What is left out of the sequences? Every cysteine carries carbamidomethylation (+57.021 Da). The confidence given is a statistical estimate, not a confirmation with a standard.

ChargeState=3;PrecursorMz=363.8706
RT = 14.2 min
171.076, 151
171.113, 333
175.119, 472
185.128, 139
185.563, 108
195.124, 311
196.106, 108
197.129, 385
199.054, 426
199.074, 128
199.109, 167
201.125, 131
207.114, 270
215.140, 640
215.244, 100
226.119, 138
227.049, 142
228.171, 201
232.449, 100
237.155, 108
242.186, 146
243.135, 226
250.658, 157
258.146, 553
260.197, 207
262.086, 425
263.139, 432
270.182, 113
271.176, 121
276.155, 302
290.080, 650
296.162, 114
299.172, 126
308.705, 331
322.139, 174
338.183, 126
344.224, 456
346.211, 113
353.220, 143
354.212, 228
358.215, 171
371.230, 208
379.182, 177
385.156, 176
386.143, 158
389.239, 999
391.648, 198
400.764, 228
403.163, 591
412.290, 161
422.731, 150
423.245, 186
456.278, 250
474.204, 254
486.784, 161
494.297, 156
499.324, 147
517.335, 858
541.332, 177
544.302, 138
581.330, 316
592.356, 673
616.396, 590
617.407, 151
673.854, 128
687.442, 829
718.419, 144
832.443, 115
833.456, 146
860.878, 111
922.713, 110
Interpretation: CELAVKLEK [0.99]
Formula: C47H84N12O15S
Calculated mass: 1088.5900 Da
Mass error: -0.0 ppm
Matched intensity: 55%
Bond coverage: 6 of 8
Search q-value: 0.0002
Observed mass: 1088.590 Da
Fragment matches: 171.113 (int AV); 185.128 (int LA); 195.124 (y3++); 215.140 (int EL-CO); 228.171 (int VK); 242.186 (int KL); 243.135 (int EL); 250.658 (y4-NH3++); 258.146 (y2-H2O+); 262.086 (a2+); 276.155 (y2+); 290.080 (b2+); 308.705 (y5++); 344.224 (y6++); 371.230 (y3-H2O+); 385.156 (b3-H2O+); 389.239 (y3+); 400.764 (y7++); 403.163 (b3+); 412.290 (int LAVK); 456.278 (y8-H2O++); 474.204 (b4+); 499.324 (y4-H2O+); 517.335 (y4+); 616.396 (y5+); 687.442 (y6+)

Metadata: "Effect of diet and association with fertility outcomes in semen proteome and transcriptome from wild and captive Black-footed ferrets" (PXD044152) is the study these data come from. Sample species: Mustela nigripes. Semen from wild and captive black-footed ferrets kept on different diets (wild prairie dog diet, control horsemeat diet, vitamin E supplemented diet, carcass diet) was profiled by proteomics and transcriptomics to explore links between diet, captivity and fertility. For proteomics, semen from animals of the same diet group was pooled because protein amounts were small. Cleaved with trypsin.